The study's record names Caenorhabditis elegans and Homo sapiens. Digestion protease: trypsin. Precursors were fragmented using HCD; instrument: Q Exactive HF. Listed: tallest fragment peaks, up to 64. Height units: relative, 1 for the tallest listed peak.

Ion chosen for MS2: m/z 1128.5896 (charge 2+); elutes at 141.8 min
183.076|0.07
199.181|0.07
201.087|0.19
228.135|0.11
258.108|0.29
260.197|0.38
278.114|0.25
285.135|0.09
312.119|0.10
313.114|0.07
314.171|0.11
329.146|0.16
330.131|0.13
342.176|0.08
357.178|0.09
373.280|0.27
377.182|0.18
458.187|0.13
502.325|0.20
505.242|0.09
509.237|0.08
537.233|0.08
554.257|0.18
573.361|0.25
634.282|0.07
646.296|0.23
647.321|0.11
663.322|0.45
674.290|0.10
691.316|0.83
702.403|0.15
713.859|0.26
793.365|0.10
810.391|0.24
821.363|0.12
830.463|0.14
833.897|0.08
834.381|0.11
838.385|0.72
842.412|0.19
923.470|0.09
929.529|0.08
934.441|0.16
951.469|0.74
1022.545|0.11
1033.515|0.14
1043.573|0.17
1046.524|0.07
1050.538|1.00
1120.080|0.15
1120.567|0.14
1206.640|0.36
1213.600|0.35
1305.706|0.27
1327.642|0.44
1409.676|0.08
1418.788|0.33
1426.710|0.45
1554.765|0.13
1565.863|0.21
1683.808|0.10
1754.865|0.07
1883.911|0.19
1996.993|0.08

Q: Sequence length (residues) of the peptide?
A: The peptide has 19 residues.

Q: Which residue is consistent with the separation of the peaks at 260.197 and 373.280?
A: The gap amounts to 113.083; the matching residue is leucine or isoleucine (L/I) at residue mass 113.084.

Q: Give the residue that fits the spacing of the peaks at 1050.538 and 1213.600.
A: Measured gap 163.062 versus residue mass 163.063: a match to tyrosine (Y).

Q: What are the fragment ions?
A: 260.197 is y(2) +IK; 373.280 is y(3) +L; 502.325 is y(4) +E; 573.361 is y(5) +A; 702.403 is y(6) +E; 830.463 is y(7) +Q; 929.529 is y(8) +V; 1043.573 is y(9) +N; 1206.640 is y(10) +Y; 1305.706 is y(11) +V; 1418.788 is y(12) +L; 1565.863 is y(13) +F; 554.257 is b(5); 691.316 is b(6) +H; 838.385 is b(7) +F; 951.469 is b(8) +L; 1050.538 is b(9) +V; 1213.600 is b(10) +Y; 1327.642 is b(11) +N; 1426.710 is b(12) +V; 713.859 is b(12)(2+); 1554.765 is b(13) +Q; 1683.808 is b(14) +E; 842.412 is b(14)(2+); 1996.993 is b(17) +AEL; 537.233 is b(5)-NH3; 674.290 is b(6)-NH3; 821.363 is b(7)-NH3; 934.441 is b(8)-NH3; 1033.515 is b(9)-NH3; 1409.676 is b(12)-NH3; 833.897 is b(14)-NH3(2+); 1046.524 is b(18)-H2O(2+); 663.322 is a(6); 810.391 is a(7); 923.470 is a(8); 1022.545 is a(9); 1120.080 is precursor-NH3(2+); 183.076 is EA-H2O internal; 201.087 is EA internal; 228.135 is VQ internal; 258.108 is QE internal; 278.114 is YN internal; 285.135 is HF internal; 312.119 is EAE-H2O internal; 314.171 is AEL internal; 329.146 is QEA internal; 330.131 is EAE internal; 342.176 is NVQ internal; 357.178 is VQE internal; 377.182 is VYN internal; 458.187 is QEAE internal; 505.242 is YNVQ internal

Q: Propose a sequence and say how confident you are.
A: (-17.03)-QLTNNHFLVYNVQEAELIK
Match confidence: near certain
Other candidates: none close

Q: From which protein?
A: CUB_2 domain-containing protein (B0024.4, Q17420, Caenorhabditis elegans), residues 118 to 136.